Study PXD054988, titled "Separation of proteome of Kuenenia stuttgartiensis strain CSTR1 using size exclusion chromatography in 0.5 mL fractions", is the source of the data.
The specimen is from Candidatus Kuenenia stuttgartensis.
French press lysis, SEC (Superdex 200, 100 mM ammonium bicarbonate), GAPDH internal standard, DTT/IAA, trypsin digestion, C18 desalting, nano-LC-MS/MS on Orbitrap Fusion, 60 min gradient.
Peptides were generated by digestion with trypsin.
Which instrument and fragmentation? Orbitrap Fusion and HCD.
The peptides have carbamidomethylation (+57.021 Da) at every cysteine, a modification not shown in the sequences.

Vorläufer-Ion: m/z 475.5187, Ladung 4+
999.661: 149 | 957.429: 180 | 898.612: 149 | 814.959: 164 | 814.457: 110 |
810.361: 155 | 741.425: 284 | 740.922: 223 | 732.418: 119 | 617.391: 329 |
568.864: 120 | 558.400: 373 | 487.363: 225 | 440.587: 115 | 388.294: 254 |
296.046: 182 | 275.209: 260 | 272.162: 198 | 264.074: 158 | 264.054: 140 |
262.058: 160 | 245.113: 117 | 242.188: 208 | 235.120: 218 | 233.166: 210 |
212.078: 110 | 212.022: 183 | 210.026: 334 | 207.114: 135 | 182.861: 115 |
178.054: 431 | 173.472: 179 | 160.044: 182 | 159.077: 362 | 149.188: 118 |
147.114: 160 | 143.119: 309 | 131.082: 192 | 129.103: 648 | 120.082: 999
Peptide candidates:
  TGLFSCPHTGVALAVLKK [very high, 99%]
Mods: only the fixed ones | Calculated monoisotopic mass: 1898.0448 Da | Error: +0.5 ppm | Explained intensity: 61% | Bond coverage: 12 of 17 | Protein match: Threonine synthase (KsCSTR_15440, Q1Q1K9) | Organism: Kuenenia stuttgartiensis | Precursor neutral mass: 1898.046 Da | Residues whose order the peaks leave open: T1-G2, S5-C6, G10-L13
Identified fragments: 147.114 (y1 +K), 275.209 (y2 +K), 388.294 (y3 +L), 487.363 (y4 +V), 558.400 (y5 +A), 898.612 (y9), 999.661 (y10 +T), 568.864 (y11++ +H), 617.391 (y12++ +P), 740.922 (y14++ +SC), 814.457 (y15++ +F), 159.077 (b2 +TG), 272.162 (b3 +L), 129.103 (y1-H2O), 131.082 (a2), 235.120 (internal PH), 242.188 (internal LK), 120.082 (F immonium), 741.425 (y14++ isotope), 814.959 (y15++ isotope)